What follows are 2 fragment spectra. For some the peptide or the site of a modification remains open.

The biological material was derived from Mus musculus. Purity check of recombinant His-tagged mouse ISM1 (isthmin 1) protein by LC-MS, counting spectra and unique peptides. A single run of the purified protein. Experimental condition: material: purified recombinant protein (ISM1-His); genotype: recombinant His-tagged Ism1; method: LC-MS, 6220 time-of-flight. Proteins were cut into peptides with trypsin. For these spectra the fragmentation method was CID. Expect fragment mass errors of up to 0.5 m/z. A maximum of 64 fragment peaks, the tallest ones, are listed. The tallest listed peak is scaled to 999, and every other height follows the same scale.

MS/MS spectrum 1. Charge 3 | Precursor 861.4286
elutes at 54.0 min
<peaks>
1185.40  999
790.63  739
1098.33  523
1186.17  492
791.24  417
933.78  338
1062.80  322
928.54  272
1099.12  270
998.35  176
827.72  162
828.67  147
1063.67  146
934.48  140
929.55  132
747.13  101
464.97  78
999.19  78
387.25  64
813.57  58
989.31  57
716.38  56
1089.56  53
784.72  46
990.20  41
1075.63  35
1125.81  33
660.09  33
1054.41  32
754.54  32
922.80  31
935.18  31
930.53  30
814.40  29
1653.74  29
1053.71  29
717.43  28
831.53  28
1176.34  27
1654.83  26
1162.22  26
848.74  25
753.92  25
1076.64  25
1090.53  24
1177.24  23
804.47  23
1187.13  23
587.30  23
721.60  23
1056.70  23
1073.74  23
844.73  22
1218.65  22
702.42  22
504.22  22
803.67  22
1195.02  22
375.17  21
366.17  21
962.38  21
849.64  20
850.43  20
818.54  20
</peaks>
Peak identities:
m/z 702.42: y6
m/z 831.53: y7
m/z 928.54: y8
m/z 464.97: y8^2
m/z 1075.63: y9
m/z 747.13: y12^2
m/z 803.67: y13^2
m/z 933.78: y15^2
m/z 998.35: y16^2
m/z 1062.80: y17^2
m/z 1098.33: y18^2
m/z 1185.40: y19^2
m/z 790.63: y19^3
m/z 387.25: b3
m/z 587.30: b5
m/z 716.38: b6
m/z 1089.56: b9
m/z 753.92: b12^2
m/z 1653.74: b13
m/z 827.72: b13^2
m/z 717.43: b6 isotope
m/z 929.55: y8 isotope
m/z 1076.64: y9 isotope
m/z 1090.53: b9 isotope
m/z 1654.83: b13 isotope
Shortlist:
- VIC[+71.0371]AEEPYIC[+71.0371]KDFPETNNILK with an M+1 precursor, probability 85%

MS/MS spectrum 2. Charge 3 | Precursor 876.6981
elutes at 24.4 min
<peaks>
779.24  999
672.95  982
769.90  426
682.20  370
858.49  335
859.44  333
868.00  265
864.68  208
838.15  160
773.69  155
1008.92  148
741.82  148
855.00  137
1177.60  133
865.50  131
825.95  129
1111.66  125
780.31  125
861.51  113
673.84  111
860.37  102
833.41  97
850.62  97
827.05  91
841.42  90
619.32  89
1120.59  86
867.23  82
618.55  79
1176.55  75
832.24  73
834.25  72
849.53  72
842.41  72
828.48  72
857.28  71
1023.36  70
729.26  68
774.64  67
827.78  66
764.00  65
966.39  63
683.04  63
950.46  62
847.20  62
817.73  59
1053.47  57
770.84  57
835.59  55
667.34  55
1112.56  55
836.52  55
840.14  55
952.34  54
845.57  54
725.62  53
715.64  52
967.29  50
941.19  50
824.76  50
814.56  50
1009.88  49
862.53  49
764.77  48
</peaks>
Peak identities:
m/z 729.26: y6
m/z 858.49: y7
m/z 1111.66: y18^2
m/z 857.28: b7
m/z 841.42: y7-17
Shortlist:
- DC[+71.0371]DHADEQKC[+71.0371]YSC[+71.0371]GEFGHIQK with an M+2 precursor, probability 30%